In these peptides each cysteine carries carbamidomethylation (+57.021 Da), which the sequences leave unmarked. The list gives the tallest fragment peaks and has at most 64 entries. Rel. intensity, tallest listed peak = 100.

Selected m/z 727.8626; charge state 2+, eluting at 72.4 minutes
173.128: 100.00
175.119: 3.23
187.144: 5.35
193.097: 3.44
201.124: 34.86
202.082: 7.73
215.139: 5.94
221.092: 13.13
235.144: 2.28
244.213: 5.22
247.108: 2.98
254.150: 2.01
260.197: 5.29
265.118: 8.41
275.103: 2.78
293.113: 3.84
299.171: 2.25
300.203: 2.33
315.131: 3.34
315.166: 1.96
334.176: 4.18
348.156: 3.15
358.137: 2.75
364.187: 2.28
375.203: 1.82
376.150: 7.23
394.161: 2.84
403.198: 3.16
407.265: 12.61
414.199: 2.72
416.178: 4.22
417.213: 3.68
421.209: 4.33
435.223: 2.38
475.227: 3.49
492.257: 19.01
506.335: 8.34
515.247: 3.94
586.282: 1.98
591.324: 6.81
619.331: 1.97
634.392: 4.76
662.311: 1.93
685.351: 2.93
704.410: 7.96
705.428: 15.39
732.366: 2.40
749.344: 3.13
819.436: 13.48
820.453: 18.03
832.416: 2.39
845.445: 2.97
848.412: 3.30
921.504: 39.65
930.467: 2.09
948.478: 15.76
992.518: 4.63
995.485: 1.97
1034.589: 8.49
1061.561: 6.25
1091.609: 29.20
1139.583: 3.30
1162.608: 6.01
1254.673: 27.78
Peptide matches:
1. EYTLEDIVPGYR: secure, 99%
Formula: C66H99N15O22
Theoretical neutral mass: 1453.7089 Da
Explained intensity: 21%
Taxon: Entamoeba histolytica
Fragment ions:
| m/z | ion |
|---|---|
| 175.119 | y1 |
| 254.150 | internal VPG |
| 265.118 | a2 |
| 275.103 | b2-H2O |
| 293.113 | b2 |
| 376.150 | b3-H2O |
| 394.161 | b3 |
| 417.213 | internal VPGY |
| 475.227 | y4-NH3 |
| 492.257 | y4 |
| 591.324 | y5 |
| 704.410 | y6 |
| 819.436 | y7 |
| 930.467 | y8-H2O |
| 948.478 | y8 |
| 1061.561 | y9 |
| 1162.608 | y10 |
Probably co-isolated: TVYGLTDAQVFLK, charge 2, m/z 727.90; its peaks: b2 201.124, y2 260.197, b3 364.187, y3 407.265, b4 421.209, y4 506.335, y5 634.392, y6 705.428, y7 820.453, y8 921.504, y9 1034.589, y10 1091.609, y11 1254.673

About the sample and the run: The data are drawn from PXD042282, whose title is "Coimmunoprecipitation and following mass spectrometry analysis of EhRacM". The origin of the sample is Entamoeba histolytica HM-1:IMSS. Digestion was done with trypsin. The data come from Orbitrap Fusion Lumos.